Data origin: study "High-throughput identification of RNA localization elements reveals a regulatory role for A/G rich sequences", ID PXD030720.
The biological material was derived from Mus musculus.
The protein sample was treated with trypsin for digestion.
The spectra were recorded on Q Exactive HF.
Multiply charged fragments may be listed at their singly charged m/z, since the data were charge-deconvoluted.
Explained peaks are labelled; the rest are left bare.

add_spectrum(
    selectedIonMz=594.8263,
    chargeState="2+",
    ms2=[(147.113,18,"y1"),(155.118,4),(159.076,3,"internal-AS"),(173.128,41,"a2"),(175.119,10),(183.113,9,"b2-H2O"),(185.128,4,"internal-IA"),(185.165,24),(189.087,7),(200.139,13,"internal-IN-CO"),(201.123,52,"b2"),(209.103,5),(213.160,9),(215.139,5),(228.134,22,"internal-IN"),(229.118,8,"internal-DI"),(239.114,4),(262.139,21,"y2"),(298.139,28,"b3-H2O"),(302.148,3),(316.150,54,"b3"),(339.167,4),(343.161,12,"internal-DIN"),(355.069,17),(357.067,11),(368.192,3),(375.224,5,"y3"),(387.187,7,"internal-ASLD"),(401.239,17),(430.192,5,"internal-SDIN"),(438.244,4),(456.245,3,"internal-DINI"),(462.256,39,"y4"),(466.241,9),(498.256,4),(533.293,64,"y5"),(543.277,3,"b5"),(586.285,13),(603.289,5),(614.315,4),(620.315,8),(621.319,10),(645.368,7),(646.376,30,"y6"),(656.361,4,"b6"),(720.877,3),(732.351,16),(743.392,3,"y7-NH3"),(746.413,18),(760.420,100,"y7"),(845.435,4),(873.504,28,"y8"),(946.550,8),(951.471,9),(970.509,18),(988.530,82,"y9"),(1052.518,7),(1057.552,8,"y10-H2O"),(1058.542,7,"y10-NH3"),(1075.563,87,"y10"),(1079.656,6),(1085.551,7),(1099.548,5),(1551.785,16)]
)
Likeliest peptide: LSDINIASLDK, probability 0.99
Modifications: none | Error: -1.4 ppm | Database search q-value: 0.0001 | Source protein: Putative E3 ubiquitin-protein ligase UNKL (Unkl, Q5FWH2) | Location: 427-437 | Precursor neutral mass: 1187.638 Da | Residues the ladder does not order: none